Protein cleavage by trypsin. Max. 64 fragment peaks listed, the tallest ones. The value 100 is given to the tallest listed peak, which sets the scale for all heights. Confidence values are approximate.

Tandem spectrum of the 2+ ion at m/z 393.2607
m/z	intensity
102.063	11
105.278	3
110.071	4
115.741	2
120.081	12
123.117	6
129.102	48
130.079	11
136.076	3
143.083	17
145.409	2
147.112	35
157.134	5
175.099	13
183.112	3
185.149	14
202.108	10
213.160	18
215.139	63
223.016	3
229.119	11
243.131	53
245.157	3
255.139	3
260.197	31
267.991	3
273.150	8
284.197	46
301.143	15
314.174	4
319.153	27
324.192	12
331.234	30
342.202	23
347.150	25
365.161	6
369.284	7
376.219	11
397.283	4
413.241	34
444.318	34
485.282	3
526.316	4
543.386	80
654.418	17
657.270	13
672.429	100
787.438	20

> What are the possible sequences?
IEVLAIK (confident)

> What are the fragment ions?
ion	m/z
y1-H2O	129.102
y1	147.112
internal VL	213.160
a2	215.139
internal EV	229.119
b2	243.131
y2	260.197
internal VLA	284.197
b3-H2O	324.192
y3	331.234
b3	342.202
internal VLAI	397.283
internal EVLA	413.241
y4	444.318
y5	543.386
y6-H2O	654.418
y6	672.429

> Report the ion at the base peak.
That peak, m/z 672.429, is y6: the last 6 residues (EVLAIK), charge 1+.